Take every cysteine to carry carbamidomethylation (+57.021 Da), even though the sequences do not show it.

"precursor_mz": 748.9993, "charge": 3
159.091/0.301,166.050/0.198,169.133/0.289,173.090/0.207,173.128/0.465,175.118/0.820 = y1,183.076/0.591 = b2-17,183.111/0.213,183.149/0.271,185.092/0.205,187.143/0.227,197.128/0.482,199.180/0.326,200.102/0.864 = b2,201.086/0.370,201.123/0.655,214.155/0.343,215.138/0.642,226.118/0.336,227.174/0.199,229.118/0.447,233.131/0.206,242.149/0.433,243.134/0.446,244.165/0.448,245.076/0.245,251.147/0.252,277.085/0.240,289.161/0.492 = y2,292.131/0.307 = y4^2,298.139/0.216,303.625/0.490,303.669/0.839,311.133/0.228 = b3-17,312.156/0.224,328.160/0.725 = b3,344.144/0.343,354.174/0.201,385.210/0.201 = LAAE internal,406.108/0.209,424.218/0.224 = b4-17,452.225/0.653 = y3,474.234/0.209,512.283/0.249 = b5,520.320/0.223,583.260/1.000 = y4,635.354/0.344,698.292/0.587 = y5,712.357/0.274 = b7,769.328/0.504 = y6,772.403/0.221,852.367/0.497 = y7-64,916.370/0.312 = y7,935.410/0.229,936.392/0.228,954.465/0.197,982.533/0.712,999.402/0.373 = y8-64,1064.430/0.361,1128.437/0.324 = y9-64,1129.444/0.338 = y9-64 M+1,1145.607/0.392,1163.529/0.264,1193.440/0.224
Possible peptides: {"AQQLAAELEVEM[+15.9949]M[+15.9949]ADMYNR": "very strong, 99%"}
Modifications: oxidation on M12 and oxidation on M13; Monoisotopic mass: 2243.9861 Da; Error: -4.5 ppm; Matched intensity: 40%; Bond coverage: 11 of 18; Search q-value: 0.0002; Organism: Homo sapiens; Precursor neutral mass: 2243.976 Da; Residues whose order the peaks leave open: A1-Q2, L4-A5, A6-E7, L8-M12

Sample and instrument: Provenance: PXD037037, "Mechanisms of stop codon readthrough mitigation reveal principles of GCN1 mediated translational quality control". Species in the dataset: Caenorhabditis elegans and Homo sapiens. The protein sample was treated with trypsin for digestion. Instrument and fragmentation method: Q Exactive HF, HCD.